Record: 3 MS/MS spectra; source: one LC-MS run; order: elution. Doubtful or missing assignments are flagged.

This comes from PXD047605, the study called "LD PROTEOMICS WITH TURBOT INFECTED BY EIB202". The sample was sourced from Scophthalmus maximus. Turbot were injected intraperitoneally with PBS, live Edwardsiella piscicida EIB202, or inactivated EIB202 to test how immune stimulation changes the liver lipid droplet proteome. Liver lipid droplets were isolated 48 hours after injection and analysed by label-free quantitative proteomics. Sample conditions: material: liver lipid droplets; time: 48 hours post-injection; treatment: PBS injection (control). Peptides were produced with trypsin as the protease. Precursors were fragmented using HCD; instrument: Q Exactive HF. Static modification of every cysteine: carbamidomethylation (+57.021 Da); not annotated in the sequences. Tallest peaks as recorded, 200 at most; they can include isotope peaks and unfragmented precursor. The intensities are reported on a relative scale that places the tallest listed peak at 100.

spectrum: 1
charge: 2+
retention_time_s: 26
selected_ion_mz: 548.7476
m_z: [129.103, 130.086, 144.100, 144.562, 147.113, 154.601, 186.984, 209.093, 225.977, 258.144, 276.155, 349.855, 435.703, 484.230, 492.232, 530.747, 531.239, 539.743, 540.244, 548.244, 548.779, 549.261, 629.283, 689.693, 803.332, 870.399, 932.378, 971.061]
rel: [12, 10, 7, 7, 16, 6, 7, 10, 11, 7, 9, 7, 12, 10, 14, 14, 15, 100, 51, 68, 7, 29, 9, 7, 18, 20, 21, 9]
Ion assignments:
ion	m/z
y1+ +K	147.113
y2+ +E	276.155
y4+ +SE	492.232
y8+	870.399
y8++	435.703
y9++ +P	484.230
y1-H2O+	129.103
y1-NH3+	130.086
y2-H2O+	258.144
b2-H2O+	209.093
b8-H2O+	803.332
b9-H2O+	932.378
p-H2O++	539.743
p-H2O++ isotope	540.244
Top candidate: EPGPSHSEEK (confidence 0.95)
PTMs: none
Chemical formula: C45H69N13O19
Theoretical neutral mass: 1095.4833 Da
Share of listed intensity explained: 61%

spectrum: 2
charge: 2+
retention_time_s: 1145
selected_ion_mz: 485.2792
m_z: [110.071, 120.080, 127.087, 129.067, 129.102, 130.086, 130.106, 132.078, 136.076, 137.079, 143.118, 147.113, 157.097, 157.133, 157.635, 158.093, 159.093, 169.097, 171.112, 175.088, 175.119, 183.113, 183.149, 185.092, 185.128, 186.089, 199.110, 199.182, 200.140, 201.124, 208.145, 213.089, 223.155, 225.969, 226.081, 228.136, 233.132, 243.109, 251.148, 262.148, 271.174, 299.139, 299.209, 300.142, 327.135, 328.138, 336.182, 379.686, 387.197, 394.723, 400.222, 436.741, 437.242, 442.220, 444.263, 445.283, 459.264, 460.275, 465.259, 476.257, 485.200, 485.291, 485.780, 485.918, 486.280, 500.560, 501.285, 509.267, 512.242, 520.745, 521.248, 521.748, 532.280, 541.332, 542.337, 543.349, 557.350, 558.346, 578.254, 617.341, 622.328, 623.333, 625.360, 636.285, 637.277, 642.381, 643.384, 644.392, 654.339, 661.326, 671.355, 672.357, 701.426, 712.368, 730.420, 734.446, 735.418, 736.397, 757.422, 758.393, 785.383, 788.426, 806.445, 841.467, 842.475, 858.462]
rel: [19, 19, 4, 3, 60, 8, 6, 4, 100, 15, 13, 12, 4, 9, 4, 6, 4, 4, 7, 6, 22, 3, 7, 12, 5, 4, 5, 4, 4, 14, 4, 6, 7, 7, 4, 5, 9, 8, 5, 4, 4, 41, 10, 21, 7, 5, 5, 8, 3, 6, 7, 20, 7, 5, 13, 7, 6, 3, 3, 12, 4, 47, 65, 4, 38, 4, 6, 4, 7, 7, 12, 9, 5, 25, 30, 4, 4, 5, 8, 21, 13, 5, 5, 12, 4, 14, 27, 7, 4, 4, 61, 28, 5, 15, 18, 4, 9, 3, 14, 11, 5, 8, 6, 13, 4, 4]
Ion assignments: none made
Top candidate: not identified

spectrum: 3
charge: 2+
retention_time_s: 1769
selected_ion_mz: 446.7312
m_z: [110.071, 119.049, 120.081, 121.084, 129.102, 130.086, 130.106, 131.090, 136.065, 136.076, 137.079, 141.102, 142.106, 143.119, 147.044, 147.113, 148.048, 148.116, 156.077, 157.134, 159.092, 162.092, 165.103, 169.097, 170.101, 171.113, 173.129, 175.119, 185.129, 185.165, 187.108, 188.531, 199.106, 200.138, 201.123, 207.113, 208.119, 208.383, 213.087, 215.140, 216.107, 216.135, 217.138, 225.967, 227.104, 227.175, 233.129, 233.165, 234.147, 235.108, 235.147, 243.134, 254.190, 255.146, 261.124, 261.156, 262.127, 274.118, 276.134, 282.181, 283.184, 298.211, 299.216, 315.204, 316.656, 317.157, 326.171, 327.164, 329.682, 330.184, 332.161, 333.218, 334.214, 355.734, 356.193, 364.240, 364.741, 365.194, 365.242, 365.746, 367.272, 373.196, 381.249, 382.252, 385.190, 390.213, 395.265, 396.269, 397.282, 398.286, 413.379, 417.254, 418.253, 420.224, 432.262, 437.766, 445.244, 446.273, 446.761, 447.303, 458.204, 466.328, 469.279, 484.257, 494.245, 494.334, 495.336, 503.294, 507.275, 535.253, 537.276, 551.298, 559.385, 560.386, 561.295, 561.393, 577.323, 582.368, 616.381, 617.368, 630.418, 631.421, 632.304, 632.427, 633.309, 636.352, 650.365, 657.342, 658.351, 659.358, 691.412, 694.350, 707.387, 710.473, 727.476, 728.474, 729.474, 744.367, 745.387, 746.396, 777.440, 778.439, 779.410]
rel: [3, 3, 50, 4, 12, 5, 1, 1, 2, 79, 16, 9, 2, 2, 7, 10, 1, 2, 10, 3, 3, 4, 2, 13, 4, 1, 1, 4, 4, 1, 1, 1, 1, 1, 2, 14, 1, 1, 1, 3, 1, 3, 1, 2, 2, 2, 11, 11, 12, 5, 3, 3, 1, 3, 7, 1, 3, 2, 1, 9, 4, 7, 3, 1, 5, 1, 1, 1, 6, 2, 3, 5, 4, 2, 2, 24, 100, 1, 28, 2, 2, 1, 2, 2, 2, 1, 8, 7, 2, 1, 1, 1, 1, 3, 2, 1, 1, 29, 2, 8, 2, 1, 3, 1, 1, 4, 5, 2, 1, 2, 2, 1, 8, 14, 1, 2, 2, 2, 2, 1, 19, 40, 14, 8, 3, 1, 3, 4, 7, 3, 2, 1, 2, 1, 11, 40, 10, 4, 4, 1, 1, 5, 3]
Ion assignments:
ion	m/z
y1+ +K	147.113
y3+ +VW	432.262
y5+ +PE	658.351
y5++	329.682
y6+ +S	745.387
y6++	373.196
b2+ +FS	235.108
b3+ +P	332.161
y1-H2O+	129.102
y1-NH3+	130.086
a2+	207.113
imm F	120.081
imm W	159.092
imm F isotope	121.084
y1-H2O+ isotope	130.106
y1-NH3+ isotope	131.090
y1+ isotope	148.116
y5++ isotope	330.184
y5+ isotope	659.358
y6+ isotope	746.396
Top candidate: FSPEVWK (confidence 0.35); FIPDSWK (confidence 0.05)
Further peaks fit a co-eluting peptide: YPAILVSK [z=2] - y2+ 234.147, b2+ 261.124, b4+ 445.244, y5+ 559.385, y6+ 630.418, y7+ 727.476